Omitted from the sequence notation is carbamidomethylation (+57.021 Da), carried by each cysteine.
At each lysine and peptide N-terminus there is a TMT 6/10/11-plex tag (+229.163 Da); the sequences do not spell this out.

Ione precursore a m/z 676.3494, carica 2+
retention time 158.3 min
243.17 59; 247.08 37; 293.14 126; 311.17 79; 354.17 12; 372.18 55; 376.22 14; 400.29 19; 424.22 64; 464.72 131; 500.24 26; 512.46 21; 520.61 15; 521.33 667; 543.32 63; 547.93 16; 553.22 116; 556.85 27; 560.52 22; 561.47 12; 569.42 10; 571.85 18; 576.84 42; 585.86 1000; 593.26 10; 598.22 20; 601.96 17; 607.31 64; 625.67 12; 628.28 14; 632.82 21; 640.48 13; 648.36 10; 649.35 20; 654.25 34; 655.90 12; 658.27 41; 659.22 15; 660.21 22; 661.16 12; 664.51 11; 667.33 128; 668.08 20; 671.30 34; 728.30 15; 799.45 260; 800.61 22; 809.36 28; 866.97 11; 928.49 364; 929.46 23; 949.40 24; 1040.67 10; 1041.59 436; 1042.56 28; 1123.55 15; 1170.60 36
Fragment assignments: y2-H2O 293.14; y2 311.17; y3 424.22; b3 543.32; y4 553.22; b4-NH3 654.25; parent-H2O++ 667.33; b4 671.30; b6 799.45; b6 M+1 800.61; y7 809.36; b7 928.49; b7 M+1 929.46; b8 1041.59; b8 M+1 1042.56; b9 1170.60
Peptide: AELQGAEIEY, probability 0.99
PTMs: only the fixed ones | Cleavages seen: 6 of 9 | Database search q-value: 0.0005 | Protein match: Myeloid-derived growth factor (Mydgf, A0A8I5ZTQ0) | Peptide ends: one end was not made by the enzyme | Residues the ladder does not order: A1-L3, G5-A6

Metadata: The sample originates from Rattus norvegicus. The sample: strain: Han Wistar (RjHan:WI); time: 12 weeks on diet; diet: CDAA and CSAA animals mixed in one TMT plex. The proteins underwent trypsin digestion. Fragment spectra were generated by CID and measured on Orbitrap Fusion Lumos. Fragment tolerance: 0.5 m/z.